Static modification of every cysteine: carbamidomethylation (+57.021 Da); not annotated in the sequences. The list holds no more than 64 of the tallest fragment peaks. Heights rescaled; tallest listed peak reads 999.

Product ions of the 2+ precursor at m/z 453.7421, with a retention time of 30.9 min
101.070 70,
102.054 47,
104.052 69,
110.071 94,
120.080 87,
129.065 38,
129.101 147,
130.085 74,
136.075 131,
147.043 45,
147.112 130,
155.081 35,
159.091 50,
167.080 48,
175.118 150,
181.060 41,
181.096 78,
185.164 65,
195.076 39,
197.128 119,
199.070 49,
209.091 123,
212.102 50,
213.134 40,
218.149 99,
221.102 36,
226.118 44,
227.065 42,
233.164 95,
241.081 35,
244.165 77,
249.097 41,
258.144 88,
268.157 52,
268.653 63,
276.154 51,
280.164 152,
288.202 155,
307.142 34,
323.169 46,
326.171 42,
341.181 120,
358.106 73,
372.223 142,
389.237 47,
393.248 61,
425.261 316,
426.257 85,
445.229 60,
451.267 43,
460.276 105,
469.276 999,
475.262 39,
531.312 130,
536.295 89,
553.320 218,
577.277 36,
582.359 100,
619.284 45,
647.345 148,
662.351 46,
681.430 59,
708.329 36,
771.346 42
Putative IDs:
  [Gln->pyro-Glu]-QEIQHLR	85%
  [Gln->pyro-Glu]-QELQHIR	15%
The sequence fits with Ile and with Leu.
Elemental formula: C39H63N13O12; Mass error: -2.5 ppm; Matched intensity: 23%; Bonds covered: 5 of 6; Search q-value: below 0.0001; Measured neutral mass: 905.470 Da; Residues the ladder does not order: Q1-E2
Explained peaks under the best match:
101.070 → immonium Q
102.054 → immonium E
110.071 → immonium H
175.118 → y1
241.081 → b2
268.653 → y4-NH3 2+
288.202 → y2
326.171 → a3
425.261 → y3
445.229 → parent-NH3 2+
536.295 → y4-NH3
553.320 → y4
619.284 → b5
Probably mixed in: EDMAALEK, 2+, precursor 453.71. Ions: y1 147.112, y2 276.154, y3 389.237, y4 460.276, y5 531.312, y6 662.351

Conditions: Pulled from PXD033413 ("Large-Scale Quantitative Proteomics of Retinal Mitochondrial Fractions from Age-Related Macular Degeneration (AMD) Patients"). The sample was obtained from Homo sapiens. Recorded for this sample: material: retinal pigment epithelium, organelle-enriched fraction; clinical group: early AMD (Minnesota Grading System stage 2). Digestion protease: trypsin. Recorded on Orbitrap Fusion Lumos.